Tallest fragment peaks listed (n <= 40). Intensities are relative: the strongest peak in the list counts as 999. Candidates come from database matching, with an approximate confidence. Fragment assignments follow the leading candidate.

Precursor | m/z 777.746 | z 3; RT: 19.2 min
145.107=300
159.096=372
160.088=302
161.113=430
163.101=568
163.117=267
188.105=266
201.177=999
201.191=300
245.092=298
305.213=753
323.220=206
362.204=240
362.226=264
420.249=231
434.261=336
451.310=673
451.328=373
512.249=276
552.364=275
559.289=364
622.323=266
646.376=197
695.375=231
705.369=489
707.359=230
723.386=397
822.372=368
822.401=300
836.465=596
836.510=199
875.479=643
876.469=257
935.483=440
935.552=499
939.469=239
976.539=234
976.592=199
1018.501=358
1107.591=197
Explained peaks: 305.213 is tag ion, 451.310 is y1, 552.364 is y2, 622.323 is b3, 705.369 is b4-H2O, 723.386 is b4, 836.465 is b5, 935.552 is b6, 1107.591 is b8
Best candidate: (itraq8)-DTTTIVGDGSTQEAVTK(itraq8)
Assignment confidence: 0.90
Modifications: an iTRAQ 8-plex tag on the N-terminus and an iTRAQ 8-plex tag on K17
Elemental formula: C84[13C]14H167N25[15N]2O37
Matched intensity: 29%
Stretches of unproven order: D1-T3, G7-D8, G9-V15

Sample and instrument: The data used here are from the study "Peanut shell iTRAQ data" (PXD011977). Sample source (organism): Arachis hypogaea. Recorded for this sample: run type: fraction series; material: shell; extract: high-pH reversed-phase peptide fraction; itraq channels: mixed treatment conditions. The proteins were cleaved with trypsin. The instrument used was TripleTOF 5600.